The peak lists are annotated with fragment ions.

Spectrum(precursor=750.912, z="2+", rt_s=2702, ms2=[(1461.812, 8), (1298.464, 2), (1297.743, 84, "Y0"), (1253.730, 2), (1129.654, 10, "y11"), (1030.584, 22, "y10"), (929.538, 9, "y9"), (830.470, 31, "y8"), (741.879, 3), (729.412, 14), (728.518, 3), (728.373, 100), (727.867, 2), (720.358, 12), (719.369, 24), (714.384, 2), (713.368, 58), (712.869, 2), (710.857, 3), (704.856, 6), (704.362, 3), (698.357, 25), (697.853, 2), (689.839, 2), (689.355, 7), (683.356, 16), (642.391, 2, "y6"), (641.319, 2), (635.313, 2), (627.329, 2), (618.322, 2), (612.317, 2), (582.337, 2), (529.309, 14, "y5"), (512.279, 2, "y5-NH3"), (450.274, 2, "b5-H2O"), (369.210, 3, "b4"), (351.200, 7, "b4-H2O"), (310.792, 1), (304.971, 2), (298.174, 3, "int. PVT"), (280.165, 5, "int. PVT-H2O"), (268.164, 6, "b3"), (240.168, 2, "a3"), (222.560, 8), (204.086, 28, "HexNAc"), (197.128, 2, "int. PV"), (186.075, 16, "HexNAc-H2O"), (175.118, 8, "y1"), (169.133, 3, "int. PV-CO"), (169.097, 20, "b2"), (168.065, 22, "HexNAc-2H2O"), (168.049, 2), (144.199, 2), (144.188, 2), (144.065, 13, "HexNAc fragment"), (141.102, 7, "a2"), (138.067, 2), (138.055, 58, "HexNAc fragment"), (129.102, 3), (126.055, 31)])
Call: APVTVTSLPASVR + O-linked sugar of composition HexNAc1 (+203.079 Da) (site open), probability 90%

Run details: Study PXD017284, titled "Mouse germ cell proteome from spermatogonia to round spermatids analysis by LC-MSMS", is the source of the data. The sample was obtained from Mus musculus. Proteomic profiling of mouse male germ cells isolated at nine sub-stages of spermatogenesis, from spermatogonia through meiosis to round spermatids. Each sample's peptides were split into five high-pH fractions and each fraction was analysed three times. Sample details: material: male germ cells; fraction: fraction 4. Digestion was done with trypsin. Run on Q Exactive HF, fragmented with HCD.